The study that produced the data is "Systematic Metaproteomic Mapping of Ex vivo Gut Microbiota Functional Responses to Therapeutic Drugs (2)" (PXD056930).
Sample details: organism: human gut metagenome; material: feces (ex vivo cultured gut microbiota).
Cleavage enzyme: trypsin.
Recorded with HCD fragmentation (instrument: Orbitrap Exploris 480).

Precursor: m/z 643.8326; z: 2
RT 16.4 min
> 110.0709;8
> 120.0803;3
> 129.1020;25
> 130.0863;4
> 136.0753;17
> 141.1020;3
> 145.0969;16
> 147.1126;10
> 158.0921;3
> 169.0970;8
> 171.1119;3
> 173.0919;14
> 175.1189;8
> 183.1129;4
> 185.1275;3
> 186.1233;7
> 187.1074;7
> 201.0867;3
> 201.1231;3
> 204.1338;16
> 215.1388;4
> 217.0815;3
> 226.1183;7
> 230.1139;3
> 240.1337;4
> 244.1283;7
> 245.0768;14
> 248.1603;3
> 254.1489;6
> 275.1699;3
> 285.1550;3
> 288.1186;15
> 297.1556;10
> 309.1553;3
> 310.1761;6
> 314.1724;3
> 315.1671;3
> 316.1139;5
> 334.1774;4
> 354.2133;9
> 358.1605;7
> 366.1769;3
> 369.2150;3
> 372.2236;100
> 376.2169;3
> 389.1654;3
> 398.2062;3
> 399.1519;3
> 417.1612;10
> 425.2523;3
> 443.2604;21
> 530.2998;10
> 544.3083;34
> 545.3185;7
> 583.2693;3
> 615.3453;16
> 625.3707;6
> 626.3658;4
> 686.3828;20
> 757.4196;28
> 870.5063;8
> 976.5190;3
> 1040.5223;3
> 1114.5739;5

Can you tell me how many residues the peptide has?
Its length is 13 residues.

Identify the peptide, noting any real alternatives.
1. TADELAAAPAQTK [0.99]

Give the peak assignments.
544.3083: y5+, 757.4196: y8+, 129.1020: y1-H2O+, 686.3828: y7+, 145.0969: a2+, 615.3453: y6+, 288.1186: b3+, 173.0919: b2+, 147.1126: y1+, 417.1612: b4+, 297.1556: internal PAQ, 870.5063: y9+, 358.1605: internal DEL, 1114.5739: y11+, 316.1139: internal ADE, 130.0863: y1-NH3+, 240.1337: internal AAP, 583.2693: b6-H2O+, 399.1519: b4-H2O+, 376.2169: y3+, 398.2062: internal PAQT, 314.1724: internal ELA, 389.1654: a4+, 248.1603: y2+

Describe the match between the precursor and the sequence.
The error is -0.6 ppm relative to the theoretical m/z of 643.8330.

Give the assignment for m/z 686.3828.
The peak at m/z 686.3828 is y7+: the last 7 residues (AAPAQTK), charge 1+.

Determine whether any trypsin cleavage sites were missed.
No missed sites.